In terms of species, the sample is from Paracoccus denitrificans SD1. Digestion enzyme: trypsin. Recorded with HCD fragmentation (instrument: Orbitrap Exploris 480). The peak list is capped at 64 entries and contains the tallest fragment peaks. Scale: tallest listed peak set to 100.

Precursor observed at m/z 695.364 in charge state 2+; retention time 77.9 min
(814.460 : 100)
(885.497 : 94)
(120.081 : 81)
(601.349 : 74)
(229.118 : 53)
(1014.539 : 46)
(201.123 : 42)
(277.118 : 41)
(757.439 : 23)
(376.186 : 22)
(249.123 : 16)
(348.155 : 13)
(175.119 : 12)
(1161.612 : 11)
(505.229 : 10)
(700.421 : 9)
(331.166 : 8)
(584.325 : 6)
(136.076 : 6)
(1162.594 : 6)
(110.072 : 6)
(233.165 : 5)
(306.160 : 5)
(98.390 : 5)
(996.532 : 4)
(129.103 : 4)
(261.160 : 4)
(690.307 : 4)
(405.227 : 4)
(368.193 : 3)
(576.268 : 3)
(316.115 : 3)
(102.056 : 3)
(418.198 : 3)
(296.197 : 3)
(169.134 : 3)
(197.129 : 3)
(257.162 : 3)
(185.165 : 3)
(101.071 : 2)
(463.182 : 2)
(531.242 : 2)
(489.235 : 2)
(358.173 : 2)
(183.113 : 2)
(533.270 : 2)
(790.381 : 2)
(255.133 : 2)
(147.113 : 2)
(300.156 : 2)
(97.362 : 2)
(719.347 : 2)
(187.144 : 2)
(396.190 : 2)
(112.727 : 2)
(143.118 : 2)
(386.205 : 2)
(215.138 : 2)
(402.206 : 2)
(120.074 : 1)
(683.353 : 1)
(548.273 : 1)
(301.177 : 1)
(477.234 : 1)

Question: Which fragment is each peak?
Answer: 175.119 = y1, 306.160 = y2, 405.227 = y3, 601.349 = y5, 700.421 = y6, 757.439 = y7, 814.460 = y8, 885.497 = y9, 1014.539 = y10, 1161.612 = y11, 229.118 = b2, 376.186 = b3, 505.229 = b4, 576.268 = b5, 690.307 = b7, 584.325 = y5-17, 996.532 = y10-18, 358.173 = b3-18, 201.123 = a2, 477.234 = a4, 548.273 = a5, 169.134 = int VP-28, 197.129 = int VP, 233.165 = int LF-28, 249.123 = int FE-28, 261.160 = int LF, 277.118 = int FE, 296.197 = int VPV, 348.155 = int FEA, 102.056 = E immonium, 120.081 = F immonium

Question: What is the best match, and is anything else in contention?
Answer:
1) DLFEAGGVPVVMR | 99%

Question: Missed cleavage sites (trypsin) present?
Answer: No.